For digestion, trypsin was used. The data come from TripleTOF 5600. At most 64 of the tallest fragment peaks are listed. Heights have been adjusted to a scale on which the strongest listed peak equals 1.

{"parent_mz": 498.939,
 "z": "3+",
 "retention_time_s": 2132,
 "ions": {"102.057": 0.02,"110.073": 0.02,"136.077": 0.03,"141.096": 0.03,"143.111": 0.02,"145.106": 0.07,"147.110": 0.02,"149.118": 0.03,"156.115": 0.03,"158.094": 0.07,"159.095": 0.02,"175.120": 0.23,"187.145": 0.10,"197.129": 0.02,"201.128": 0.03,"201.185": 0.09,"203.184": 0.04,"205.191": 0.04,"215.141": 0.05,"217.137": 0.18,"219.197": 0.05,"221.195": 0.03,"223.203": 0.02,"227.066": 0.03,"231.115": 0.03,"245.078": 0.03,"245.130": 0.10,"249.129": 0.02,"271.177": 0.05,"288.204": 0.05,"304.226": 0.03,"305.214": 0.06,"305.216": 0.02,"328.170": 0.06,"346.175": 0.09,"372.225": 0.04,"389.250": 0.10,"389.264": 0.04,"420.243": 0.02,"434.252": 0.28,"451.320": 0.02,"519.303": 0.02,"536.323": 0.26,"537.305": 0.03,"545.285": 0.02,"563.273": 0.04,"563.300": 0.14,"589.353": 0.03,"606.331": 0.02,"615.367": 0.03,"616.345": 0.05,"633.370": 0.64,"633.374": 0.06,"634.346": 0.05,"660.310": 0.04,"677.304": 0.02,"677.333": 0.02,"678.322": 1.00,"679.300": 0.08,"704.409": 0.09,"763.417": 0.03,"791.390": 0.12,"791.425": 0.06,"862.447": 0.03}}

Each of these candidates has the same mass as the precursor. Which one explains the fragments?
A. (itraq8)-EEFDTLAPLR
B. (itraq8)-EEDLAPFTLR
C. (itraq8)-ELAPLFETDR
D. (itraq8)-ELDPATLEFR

The answer is B. b and y ion matches: 4 for A, 10 for B, 2 for C and 2 for D.

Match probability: 99%
Peak annotations: b3 at 678.32; y5 at 633.37; b1 at 434.25; y4 at 536.32; y1 at 175.12; b2 at 563.30; internal PF at 245.13; y3 at 389.25; internal TL-CO at 187.15; y6 at 704.41; internal PFT at 346.18; y1-NH3 at 158.09; whole tag at 305.21; y5-NH3 at 616.35; y2-NH3 at 271.18; internal TL at 215.14; y2 at 288.20; y3-NH3 at 372.23; b3-H2O at 660.31; internal ED-H2O at 227.07; b5 at 862.45; internal ED at 245.08; y5-H2O at 615.37; b2-H2O at 545.29; internal TL-H2O at 197.13